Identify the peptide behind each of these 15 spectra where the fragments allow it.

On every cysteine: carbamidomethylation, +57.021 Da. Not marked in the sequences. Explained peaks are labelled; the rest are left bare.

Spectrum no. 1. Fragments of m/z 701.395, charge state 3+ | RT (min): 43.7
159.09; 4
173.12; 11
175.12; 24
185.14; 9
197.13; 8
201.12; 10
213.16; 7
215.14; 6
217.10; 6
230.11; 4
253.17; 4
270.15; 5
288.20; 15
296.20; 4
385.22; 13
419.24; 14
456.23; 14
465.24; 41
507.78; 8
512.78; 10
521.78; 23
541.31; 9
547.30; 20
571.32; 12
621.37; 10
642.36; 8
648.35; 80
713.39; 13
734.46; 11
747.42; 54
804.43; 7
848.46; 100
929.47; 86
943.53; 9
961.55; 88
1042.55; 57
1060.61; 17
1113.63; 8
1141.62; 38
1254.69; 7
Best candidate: unidentified

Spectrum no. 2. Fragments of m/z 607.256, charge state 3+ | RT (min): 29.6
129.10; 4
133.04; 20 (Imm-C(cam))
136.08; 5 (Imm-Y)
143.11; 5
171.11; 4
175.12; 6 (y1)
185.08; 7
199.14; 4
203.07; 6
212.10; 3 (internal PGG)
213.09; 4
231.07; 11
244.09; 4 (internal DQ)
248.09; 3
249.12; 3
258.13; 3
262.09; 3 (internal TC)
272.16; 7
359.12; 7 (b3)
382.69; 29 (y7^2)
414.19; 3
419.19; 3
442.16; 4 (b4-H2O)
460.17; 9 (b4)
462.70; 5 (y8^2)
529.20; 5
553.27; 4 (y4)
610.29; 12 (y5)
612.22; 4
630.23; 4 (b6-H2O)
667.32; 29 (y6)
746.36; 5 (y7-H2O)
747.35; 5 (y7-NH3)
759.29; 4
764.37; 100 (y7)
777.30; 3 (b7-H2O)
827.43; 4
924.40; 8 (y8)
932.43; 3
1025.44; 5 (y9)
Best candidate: DDQTSTFTCPGGTNYR
Estimated probability: 99%
Runners-up: none
Bonds covered: 9 of 15

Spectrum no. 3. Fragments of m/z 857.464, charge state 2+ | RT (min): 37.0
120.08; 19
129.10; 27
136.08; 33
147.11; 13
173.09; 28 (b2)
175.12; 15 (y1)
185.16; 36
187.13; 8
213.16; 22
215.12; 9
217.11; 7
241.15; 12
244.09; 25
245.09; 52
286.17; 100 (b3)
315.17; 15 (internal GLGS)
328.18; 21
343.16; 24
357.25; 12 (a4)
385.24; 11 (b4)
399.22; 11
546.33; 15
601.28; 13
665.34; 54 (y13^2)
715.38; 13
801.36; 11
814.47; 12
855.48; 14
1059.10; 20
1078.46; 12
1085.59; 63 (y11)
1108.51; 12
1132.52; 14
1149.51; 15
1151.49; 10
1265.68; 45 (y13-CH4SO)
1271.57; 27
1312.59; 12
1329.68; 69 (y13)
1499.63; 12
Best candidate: TAIVPM[Oxidation]PDILGLGSSAR
Estimated probability: 90%
Runners-up: none
Bonds covered: 5 of 16
Likely co-fragmented peptide: IVDAYANYAEFCFK (2+, m/z 855.90): 147.11 (y1), 213.16 (b2), 328.18 (b3), 399.22 (b4), 601.28 (y4), 801.36 (y6), 1078.46 (y8), 1149.51 (y9)

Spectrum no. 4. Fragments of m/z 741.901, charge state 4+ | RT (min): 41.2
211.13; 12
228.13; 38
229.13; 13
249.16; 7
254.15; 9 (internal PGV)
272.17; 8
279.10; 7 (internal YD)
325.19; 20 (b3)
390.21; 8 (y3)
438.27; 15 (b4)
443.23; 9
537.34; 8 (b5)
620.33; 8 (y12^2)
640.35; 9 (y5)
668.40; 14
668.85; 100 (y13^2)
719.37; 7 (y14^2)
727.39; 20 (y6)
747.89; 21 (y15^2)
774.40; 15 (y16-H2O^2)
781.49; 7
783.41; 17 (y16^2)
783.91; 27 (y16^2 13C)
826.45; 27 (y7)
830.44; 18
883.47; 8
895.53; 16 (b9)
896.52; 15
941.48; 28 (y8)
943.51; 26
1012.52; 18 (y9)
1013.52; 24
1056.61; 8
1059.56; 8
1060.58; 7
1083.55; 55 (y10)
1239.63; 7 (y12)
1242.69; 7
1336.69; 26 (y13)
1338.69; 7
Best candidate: LNPLVSSLALYDIAGTPGVAADVSHINTR
Estimated probability: 99%
Runners-up: none
Bonds covered: 16 of 28

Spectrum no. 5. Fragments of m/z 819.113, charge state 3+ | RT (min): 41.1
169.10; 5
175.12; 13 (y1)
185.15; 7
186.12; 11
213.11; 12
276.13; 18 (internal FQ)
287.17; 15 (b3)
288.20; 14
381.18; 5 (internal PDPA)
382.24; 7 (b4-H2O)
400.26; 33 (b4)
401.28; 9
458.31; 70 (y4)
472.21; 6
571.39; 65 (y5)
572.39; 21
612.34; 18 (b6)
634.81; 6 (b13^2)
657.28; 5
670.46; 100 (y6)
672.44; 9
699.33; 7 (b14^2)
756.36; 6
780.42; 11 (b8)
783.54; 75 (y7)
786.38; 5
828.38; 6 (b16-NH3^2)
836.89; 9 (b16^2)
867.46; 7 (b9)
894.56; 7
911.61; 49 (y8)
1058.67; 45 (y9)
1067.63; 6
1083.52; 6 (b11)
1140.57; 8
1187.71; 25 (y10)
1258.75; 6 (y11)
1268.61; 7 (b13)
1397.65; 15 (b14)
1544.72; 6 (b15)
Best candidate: TGKLPDPASTDNAEFQIVLGIIR
Estimated probability: 50%
Runners-up: TGKLPDPASTDNAEFQIVLGLIR 50%
Leucine and isoleucine cannot be told apart here.

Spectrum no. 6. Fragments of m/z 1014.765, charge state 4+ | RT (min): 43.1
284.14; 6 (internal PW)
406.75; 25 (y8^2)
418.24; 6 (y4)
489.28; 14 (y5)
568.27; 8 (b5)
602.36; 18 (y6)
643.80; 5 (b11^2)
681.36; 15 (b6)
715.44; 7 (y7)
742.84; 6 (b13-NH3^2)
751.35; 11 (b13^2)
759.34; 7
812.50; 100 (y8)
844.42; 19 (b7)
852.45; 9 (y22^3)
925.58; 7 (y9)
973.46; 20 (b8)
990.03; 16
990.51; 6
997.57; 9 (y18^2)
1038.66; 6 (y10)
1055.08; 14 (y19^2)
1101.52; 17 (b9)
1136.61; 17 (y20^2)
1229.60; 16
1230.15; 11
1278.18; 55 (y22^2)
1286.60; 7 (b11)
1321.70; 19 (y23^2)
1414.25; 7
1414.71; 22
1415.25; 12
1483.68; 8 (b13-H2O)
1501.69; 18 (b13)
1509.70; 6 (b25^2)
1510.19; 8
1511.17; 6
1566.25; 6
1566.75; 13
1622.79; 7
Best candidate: TTLHDLYEQQGQSPWYDNLCRPVTDLLPLIASGVR
Estimated probability: 99%
Runners-up: none
Bonds covered: 18 of 34

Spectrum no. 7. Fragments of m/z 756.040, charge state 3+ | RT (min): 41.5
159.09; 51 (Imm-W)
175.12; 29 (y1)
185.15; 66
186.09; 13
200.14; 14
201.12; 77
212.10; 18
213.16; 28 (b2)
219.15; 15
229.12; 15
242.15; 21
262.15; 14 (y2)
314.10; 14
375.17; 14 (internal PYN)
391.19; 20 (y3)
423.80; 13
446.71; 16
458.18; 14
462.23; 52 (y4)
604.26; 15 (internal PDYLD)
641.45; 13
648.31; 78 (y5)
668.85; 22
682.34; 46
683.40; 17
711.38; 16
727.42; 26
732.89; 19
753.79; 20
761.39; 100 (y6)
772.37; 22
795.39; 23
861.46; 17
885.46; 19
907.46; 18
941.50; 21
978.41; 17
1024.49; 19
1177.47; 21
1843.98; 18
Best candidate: LVPYNPDYLDESVLWAESR
Estimated probability: 90%
Runners-up: none
Bonds covered: 7 of 18

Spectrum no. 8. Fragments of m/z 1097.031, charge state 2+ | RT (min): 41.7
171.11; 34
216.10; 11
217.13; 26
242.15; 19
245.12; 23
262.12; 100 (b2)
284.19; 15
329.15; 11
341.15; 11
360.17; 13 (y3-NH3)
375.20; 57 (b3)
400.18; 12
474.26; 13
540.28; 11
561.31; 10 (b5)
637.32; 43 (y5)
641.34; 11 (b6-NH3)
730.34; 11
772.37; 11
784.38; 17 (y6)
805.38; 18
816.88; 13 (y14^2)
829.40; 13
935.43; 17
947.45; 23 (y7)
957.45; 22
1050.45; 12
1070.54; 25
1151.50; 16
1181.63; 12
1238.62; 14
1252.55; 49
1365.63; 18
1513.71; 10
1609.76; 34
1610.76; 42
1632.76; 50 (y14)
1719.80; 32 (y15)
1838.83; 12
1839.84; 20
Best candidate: FNIVSPGADMTIYFPYTEK
Estimated probability: 90%
Runners-up: none
Bonds covered: 7 of 18

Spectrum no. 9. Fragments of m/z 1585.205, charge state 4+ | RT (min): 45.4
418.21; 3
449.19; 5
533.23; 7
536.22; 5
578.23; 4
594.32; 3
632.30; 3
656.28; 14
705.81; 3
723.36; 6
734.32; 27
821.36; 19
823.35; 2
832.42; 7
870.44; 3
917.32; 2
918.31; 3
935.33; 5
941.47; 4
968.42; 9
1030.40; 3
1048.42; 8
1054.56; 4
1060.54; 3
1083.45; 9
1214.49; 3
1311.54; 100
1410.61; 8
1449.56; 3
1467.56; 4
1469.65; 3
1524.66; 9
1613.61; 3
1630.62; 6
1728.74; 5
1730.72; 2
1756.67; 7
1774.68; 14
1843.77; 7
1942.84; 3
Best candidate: no peptide assigned

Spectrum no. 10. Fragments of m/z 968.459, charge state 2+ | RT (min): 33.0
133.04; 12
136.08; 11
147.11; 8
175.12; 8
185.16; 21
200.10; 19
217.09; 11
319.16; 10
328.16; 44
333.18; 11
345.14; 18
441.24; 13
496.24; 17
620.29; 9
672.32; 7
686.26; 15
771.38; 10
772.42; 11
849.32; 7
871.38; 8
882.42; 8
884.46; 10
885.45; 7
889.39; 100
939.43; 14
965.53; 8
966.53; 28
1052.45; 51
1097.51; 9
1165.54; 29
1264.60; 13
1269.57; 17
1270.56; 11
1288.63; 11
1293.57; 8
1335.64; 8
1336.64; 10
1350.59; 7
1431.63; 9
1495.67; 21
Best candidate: none found

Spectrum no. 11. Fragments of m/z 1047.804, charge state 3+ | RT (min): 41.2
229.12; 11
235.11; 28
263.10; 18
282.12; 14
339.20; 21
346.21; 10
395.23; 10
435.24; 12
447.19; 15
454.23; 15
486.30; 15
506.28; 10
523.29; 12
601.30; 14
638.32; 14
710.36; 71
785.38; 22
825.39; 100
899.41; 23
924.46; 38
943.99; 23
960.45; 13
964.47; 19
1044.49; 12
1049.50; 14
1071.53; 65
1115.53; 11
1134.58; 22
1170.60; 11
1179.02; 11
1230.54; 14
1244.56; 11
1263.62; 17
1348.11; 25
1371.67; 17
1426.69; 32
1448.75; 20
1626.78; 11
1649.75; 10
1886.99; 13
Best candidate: not identified

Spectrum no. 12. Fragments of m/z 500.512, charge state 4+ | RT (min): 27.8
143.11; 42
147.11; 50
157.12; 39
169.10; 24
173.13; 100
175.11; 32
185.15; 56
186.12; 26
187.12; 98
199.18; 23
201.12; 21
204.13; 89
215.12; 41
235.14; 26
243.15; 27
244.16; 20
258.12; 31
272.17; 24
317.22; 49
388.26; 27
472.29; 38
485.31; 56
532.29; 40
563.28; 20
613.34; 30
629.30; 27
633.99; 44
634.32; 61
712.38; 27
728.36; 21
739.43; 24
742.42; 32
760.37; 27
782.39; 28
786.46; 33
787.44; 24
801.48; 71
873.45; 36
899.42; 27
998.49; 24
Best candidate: unknown

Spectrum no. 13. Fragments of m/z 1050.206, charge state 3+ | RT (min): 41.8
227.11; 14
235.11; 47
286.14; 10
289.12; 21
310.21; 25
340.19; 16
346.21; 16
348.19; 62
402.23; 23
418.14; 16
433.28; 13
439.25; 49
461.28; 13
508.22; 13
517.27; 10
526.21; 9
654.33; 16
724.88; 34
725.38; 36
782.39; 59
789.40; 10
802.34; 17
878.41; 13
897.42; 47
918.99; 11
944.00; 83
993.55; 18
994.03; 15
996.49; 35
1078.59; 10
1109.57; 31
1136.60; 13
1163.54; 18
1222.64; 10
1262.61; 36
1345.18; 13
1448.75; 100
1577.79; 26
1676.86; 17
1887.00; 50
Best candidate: unknown

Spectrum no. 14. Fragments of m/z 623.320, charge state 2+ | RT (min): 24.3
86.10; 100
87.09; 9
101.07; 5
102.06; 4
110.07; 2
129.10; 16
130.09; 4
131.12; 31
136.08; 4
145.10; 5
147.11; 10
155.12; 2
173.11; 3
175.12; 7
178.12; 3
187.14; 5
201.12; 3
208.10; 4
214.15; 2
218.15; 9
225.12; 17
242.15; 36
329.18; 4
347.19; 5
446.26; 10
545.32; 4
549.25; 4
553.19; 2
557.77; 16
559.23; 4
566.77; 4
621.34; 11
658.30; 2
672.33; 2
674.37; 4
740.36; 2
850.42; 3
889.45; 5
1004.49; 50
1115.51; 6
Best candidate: no confident match

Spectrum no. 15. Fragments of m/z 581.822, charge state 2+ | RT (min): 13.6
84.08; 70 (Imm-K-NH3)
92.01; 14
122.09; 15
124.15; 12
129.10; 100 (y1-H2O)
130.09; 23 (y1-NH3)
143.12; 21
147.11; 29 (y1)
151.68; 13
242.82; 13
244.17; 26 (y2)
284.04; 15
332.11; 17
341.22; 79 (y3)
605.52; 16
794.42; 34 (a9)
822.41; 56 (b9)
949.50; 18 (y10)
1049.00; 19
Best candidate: GRPPASANAPPK
Estimated probability: 90%
Runners-up: none
Bonds covered: 4 of 11

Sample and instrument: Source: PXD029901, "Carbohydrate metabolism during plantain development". In terms of species, the sample is from Musa AAB Group. Recorded for this sample: material: fruit pulp; extract: phenol extraction, ammonium acetate precipitation, tryptic digest. The enzyme used for digestion was trypsin. Analysis was carried out on Q Exactive.